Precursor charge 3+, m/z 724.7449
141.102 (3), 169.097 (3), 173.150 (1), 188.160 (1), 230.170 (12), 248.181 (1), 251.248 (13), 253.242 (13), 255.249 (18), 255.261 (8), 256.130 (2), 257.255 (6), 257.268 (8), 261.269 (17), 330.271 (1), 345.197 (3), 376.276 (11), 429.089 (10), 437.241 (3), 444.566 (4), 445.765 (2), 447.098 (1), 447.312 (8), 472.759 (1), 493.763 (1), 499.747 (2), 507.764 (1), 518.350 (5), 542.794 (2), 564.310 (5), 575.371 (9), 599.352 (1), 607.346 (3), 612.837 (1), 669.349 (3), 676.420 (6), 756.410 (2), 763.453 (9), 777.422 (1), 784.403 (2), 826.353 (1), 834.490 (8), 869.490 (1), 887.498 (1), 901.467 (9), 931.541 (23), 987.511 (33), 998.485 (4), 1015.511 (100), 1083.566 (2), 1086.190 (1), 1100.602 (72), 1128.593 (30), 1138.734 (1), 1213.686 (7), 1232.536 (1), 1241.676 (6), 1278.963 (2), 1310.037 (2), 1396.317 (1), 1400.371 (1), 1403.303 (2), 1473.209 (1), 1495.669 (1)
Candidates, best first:
* [+229.1629]-DGRGASQNIIPASTGAAK[+229.1629] | very strong
Elemental formula: C86[13C]8H160N26[15N]2O30
Error: +3.0 ppm
Cleavages seen: 12 of 17
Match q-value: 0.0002
Observed mass: 2171.213 Da
Residues the ladder does not order: G2-Q7
Peak labels:
- y1, 376.28
- y2, 447.31
- y3, 518.35
- y4, 575.37
- y5, 676.42
- y6, 763.45
- y7, 834.49
- y8, 931.54
- b1, 345.20
- b7, 901.47
- b8, 1015.51
- b9, 1128.59
- b10, 1241.68
- b5-NH3, 669.35
- b8-NH3, 998.49
- b8-NH3 2+, 499.75
- a8, 987.51
- a9, 1100.60
- a10, 1213.69
- PA-CO internal, 141.10
- PA internal, 169.10
- PAS internal, 256.13
- cleaved tag, 230.17

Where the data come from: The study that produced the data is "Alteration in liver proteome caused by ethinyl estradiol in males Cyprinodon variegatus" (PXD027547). The sample derives from Cyprinodon variegatus. The sample: run type: fraction series; material: liver; sex: male; TMT mix: 5 ethinyl estradiol 100 ng/L pools and 5 solvent control (DMSO) pools; time: 7 days exposure. Cleavage enzyme: trypsin. Measurements were performed with LTQ Orbitrap Elite as the instrument.